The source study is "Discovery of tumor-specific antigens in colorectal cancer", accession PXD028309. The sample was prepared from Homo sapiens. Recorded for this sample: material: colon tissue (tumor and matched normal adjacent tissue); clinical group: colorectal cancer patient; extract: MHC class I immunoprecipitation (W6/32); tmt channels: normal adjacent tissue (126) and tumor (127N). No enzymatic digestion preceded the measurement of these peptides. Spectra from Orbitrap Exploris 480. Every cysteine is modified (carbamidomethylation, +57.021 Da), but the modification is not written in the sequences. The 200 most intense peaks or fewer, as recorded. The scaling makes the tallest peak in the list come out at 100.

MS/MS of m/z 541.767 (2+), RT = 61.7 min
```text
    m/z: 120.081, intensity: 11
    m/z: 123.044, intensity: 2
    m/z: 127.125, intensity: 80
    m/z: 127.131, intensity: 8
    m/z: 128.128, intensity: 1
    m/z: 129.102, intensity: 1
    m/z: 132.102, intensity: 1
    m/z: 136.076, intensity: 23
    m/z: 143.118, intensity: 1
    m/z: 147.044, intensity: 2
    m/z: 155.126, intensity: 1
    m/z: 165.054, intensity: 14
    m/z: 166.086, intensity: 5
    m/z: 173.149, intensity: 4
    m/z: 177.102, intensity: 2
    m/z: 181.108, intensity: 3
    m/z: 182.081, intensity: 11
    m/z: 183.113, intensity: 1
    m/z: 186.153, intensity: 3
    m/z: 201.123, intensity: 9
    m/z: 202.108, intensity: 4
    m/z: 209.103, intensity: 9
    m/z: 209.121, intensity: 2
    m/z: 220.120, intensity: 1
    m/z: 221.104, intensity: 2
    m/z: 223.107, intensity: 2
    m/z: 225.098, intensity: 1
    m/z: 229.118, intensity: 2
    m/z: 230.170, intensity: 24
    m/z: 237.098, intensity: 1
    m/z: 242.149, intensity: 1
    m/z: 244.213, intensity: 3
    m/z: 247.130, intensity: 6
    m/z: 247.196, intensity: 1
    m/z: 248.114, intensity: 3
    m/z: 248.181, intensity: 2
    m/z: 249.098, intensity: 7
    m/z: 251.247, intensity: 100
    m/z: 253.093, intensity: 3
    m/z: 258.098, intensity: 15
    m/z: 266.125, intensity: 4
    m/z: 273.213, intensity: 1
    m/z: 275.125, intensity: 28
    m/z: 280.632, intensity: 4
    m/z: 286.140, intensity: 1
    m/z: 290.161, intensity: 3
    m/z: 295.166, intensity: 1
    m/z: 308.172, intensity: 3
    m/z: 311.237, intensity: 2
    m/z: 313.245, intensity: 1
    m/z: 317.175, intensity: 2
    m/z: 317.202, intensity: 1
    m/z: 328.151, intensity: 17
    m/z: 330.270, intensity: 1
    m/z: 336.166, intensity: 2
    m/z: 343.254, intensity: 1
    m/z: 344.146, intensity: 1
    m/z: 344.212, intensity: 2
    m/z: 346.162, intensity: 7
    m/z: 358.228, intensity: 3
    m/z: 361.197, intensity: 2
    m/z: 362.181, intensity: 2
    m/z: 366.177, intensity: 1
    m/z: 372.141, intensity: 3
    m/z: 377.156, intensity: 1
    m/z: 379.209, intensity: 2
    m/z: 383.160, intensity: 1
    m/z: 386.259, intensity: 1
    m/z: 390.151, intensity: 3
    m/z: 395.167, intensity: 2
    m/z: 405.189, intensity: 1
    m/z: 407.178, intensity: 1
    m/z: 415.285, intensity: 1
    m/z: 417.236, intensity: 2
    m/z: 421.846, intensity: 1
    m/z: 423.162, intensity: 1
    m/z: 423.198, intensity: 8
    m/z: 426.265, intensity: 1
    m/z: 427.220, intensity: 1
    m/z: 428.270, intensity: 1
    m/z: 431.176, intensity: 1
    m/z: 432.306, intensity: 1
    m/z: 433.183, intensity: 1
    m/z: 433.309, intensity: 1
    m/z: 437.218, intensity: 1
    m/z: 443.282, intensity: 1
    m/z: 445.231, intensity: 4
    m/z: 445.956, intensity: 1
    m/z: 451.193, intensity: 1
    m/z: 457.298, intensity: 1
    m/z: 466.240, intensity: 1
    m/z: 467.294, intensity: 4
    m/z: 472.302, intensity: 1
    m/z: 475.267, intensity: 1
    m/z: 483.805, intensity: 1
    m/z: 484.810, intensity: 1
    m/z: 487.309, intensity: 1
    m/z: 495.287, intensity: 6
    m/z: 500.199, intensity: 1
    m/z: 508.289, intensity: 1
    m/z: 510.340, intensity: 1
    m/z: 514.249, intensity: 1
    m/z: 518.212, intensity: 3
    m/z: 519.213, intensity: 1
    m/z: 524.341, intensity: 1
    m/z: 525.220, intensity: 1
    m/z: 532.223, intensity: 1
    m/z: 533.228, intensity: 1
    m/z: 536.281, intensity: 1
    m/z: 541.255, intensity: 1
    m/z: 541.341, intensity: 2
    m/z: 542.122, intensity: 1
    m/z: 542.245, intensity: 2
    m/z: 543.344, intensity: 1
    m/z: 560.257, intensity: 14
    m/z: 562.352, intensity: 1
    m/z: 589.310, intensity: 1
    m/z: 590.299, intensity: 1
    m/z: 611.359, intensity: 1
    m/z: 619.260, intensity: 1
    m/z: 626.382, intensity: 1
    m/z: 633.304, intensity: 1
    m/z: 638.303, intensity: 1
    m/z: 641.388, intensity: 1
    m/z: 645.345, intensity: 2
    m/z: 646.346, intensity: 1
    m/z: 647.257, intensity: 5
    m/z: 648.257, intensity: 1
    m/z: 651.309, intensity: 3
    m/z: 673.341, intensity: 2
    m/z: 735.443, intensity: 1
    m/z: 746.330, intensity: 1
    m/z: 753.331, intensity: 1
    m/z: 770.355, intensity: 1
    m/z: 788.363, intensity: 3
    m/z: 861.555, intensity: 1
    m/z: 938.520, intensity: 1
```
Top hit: HHAVDIDLY
Posterior probability: 99%
Elemental formula: C49H71N13O15
Calculated mass: 1081.5193 Da
Explained intensity: 24%
Backbone bonds with an ion: 7 of 8
Protein match: Lysine-specific demethylase 7A (KDM7A, Q6ZMT4)
Position in protein: 72-80
Protein's organism: Homo sapiens
Explained peaks: 136.076 [Y immonium]; 182.081 [y1]; 247.130 [a2]; 275.125 [b2]; 280.632 [b5++]; 286.140 [int(AVD)]; 295.166 [y2]; 308.172 [int(HAV)]; 328.151 [b3-H2O]; 344.146 [int(DID)]; 346.162 [b3]; 417.236 [a4]; 423.198 [int(HAVD)]; 427.220 [b4-H2O]; 445.231 [b4]; 560.257 [b5]; 638.303 [y5]; 645.345 [a6]; 646.346 [a6 isotope]; 673.341 [b6]; 770.355 [b7-H2O]; 788.363 [b7]